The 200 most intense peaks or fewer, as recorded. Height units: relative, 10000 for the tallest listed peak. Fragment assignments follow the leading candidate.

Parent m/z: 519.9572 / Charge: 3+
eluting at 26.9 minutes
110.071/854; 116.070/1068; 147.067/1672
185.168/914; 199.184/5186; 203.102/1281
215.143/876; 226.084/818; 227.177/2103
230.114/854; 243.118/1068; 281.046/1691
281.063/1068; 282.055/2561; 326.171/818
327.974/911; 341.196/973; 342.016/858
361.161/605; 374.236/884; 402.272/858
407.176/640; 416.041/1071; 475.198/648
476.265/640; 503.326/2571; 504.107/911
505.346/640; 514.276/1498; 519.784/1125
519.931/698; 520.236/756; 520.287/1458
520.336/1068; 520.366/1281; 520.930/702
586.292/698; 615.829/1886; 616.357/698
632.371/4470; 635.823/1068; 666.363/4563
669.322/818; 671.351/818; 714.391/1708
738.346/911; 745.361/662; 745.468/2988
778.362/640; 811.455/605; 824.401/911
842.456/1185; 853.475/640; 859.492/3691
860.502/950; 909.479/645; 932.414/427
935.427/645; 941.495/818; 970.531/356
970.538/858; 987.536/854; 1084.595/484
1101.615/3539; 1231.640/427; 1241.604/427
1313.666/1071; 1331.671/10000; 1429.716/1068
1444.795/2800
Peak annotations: a2 (199.184), b2 (227.177), y4 (503.326), prec-NH3³⁺ (514.276), y10²⁺ (615.829), y5 (632.371), y11²⁺ (666.363), y12-NH3²⁺ (714.391), y6 (745.468), y7 (859.492), y7 iso1 (860.502), b8-NH3 (909.479), y8-NH3 (970.531), y9-NH3 (1084.595), y9 (1101.615), y11-H2O (1313.666), y11 (1331.671), y12 (1444.795)
Candidates: {"LLTENQNLETVKR": 0.99}
Formula: C66H116N20O23 | Explained intensity: 52% | Bonds covered: 8 of 12 | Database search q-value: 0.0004

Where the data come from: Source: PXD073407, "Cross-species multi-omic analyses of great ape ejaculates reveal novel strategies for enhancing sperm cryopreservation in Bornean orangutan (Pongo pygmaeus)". Species in the dataset: Pan troglodytes and Pongo pygmaeus. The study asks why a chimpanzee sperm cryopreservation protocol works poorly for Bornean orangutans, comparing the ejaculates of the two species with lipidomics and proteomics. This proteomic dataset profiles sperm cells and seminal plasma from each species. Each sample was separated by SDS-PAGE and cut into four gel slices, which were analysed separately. Sample conditions: material: sperm cells. Digestion of the proteins employed trypsin. The mass spectrometer was Orbitrap Fusion.